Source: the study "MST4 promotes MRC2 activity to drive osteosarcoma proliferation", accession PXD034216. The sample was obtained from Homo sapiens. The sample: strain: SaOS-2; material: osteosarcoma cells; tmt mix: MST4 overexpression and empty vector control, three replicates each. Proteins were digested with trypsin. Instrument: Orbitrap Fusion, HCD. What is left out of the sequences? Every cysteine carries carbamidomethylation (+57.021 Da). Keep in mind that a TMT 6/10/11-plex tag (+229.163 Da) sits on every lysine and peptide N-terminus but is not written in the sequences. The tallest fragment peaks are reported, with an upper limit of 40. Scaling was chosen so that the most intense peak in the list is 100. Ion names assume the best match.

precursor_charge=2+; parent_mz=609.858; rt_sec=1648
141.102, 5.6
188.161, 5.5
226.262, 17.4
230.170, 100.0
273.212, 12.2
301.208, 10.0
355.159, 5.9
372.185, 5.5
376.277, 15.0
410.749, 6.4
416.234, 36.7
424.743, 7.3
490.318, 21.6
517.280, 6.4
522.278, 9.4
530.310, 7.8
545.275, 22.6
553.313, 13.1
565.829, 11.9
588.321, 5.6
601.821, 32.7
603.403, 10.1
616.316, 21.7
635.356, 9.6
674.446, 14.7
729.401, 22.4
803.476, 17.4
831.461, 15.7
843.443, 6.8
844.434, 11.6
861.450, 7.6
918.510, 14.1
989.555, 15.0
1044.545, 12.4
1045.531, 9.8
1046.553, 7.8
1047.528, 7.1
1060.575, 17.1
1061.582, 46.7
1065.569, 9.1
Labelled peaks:
376.277 → y1 +K
490.318 → y2 +N
603.403 → y3 +L
674.446 → y4 +A
803.476 → y5 +E
918.510 → y6 +D
301.208 → b1 +A
416.234 → b2 +D
545.275 → b3 +E
616.316 → b4 +A
729.401 → b5 +L
843.443 → b6 +N
273.212 → a1
517.280 → a3
588.321 → a4
230.170 → cleaved tag
Ranking:
#1 ADEALNK (almost certain, 99%)
Calculated mass: 1217.7021 Da
Explained intensity: 53%
Protein: DNA mismatch repair protein Msh6 (MSH6, P52701)
Protein positions: 179-185
Measured neutral mass: 1217.701 Da
Order taken from the database: none